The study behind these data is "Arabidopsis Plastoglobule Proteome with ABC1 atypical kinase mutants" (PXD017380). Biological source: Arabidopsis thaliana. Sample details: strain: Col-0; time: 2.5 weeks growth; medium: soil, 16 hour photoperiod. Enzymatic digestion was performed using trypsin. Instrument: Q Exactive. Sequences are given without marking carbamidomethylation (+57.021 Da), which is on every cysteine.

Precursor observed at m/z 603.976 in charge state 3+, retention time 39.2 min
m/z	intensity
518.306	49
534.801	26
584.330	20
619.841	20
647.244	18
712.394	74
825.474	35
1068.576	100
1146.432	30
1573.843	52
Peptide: DNGDGIAVGWLGHPVFR
Match confidence: fairly high, 90%
Mods: none
Formula: C82H120N24O23
Theoretical neutral mass: 1808.8958 Da
Matched intensity: 76%
Backbone bonds with an ion: 6 of 16
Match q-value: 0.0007
From protein: Photosystem II CP47 reaction center protein (psbB, P56777)
Organism: Arabidopsis thaliana
Termini: one end was not made by the enzyme
Fragment assignments:
518.306	49	y4
534.801	26	y9^2+
584.330	20	y10^2+
619.841	20	y11^2+
647.244	18	none
712.394	74	y6
825.474	35	y7
1068.576	100	y9
1146.432	30	none
1573.843	52	none